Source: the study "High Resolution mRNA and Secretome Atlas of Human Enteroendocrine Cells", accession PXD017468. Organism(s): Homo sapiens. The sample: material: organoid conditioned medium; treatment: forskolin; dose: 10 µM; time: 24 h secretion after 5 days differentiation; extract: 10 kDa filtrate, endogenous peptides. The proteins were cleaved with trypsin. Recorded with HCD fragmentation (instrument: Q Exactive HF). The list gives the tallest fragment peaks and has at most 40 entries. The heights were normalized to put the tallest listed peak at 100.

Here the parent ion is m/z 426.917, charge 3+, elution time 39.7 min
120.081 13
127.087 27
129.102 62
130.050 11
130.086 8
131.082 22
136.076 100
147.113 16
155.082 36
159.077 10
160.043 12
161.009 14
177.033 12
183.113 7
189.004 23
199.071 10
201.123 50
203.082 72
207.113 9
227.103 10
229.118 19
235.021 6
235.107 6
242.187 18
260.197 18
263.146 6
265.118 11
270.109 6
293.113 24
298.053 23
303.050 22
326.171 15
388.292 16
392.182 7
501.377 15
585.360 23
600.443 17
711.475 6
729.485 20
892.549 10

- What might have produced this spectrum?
  VESAYEVIKLK
ID confidence: near certain

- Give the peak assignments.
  {"y(1)-H2O": 129.102, "y(1)-NH3": 130.086, "imm(Y)": 136.076, "y(1)": 147.113, "a(2)": 201.123, "b(2)": 229.118, "y(2)-H2O": 242.187, "y(2)": 260.197, "y(3)": 388.292, "internal YEV": 392.182, "y(4)": 501.377, "y(5)": 600.443, "y(6)-H2O": 711.475, "y(6)": 729.485, "y(7)": 892.549}

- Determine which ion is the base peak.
  The ion imm(Y) gives the peak at m/z 136.076; it corresponds to the immonium ion of tyrosine.

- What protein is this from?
  L-lactate dehydrogenase B chain (LDHB, P07195), residues 236 to 246; the same sequence is also encoded elsewhere (other genes: 1).